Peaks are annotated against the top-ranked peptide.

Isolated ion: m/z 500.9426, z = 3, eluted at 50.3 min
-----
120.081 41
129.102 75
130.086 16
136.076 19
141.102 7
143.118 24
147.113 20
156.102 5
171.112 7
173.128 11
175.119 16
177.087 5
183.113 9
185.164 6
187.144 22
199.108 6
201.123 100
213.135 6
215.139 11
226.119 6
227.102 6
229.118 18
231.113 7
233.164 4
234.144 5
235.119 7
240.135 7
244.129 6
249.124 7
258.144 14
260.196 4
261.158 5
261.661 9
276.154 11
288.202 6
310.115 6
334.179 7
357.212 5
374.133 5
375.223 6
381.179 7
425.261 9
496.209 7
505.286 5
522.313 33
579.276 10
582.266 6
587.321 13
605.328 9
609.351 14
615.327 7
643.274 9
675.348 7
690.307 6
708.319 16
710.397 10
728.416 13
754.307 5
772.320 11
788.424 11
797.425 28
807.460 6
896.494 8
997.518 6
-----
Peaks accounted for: 175.119 y1 | 288.202 y2 | 425.261 y3 | 213.135 y3²⁺ | 522.313 y4 | 261.661 y4²⁺ | 609.351 y5 | 710.397 y6 | 797.425 y7 | 896.494 y8 | 244.129 b2 | 357.212 b3 | 605.328 b5 | 505.286 y4-NH3 | 226.119 b2-H2O | 227.102 b2-NH3 | 587.321 b5-H2O | 120.081 Imm-F
Putative IDs:
* KDIFTVSTSPHIR (prob. 99%)
Formula: C67H109N19O20
Precursor error: -2.4 ppm
Share of listed intensity explained: 28%
Backbone bonds with an ion: 10 of 12
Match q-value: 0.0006

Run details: Recorded for this sample: organism: Clostridium kluyveri-dominated enrichment culture; material: cell pellet; medium: mineral medium. The digestion used trypsin. Spectra were recorded on Q Exactive using HCD fragmentation.